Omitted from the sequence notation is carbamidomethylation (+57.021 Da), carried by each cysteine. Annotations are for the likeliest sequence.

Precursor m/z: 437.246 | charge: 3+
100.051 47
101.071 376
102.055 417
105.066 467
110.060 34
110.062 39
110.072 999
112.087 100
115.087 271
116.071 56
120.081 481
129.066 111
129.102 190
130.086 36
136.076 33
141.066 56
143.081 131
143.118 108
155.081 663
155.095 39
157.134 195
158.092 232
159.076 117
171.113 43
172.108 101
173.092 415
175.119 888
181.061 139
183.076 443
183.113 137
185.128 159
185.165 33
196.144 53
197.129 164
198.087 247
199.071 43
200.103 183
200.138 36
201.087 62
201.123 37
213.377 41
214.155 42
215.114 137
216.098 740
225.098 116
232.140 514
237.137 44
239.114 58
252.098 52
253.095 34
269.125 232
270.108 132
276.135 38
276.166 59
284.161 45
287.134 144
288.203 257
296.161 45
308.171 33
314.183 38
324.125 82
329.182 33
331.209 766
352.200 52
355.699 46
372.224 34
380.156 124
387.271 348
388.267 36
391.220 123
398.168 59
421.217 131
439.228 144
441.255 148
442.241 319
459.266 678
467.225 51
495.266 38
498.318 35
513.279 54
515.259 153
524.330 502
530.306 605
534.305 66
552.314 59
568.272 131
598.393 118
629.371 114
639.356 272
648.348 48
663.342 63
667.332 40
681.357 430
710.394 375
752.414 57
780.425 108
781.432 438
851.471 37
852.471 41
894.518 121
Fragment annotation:
  101.07 imm(Q)
  102.06 imm(E)
  110.07 imm(H)
  112.09 imm(R-NH3)
  158.09 y1-NH3
  175.12 y1
  197.13 b2-H2O
  215.11 y2-NH3
  232.14 y2
  314.18 y3-NH3
  331.21 y3
  352.20 b3
  421.22 b4-H2O
  439.23 b4
  441.26 y4-H2O
  442.24 y4-NH3
  459.27 y4
  467.23 int HSLE
  513.28 y5-NH3
  530.31 y5
  534.31 b5-H2O
  552.31 b5
  629.37 y6
  663.34 b6-H2O
  681.36 b6
  780.43 b7
  851.47 b8
Candidates, best first:
#1 LTHSLEVAQVGR (prob. 99%)
Modifications: none; Share of listed intensity explained: 42%; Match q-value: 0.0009; Observed mass: 1308.716 Da
Likely co-fragmented peptide: EASQIAADHVLR (3+, m/z 437.23): b2 201.09, y2 288.20, y3 387.27, y4 524.33, y5 639.36, y6 710.39, y7 781.43, y8 894.52

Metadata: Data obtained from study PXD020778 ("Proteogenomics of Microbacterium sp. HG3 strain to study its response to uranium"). The sample was taken from Microbacterium sp. Proteins were separated by SDS-PAGE, gel bands were excised and digested with trypsin, and peptides were analysed by nanoLC-MS/MS with a 180-min gradient on a Q Exactive HF. Conditions of this sample: strain: HG3. Enzyme: trypsin. MS used: Q Exactive HF.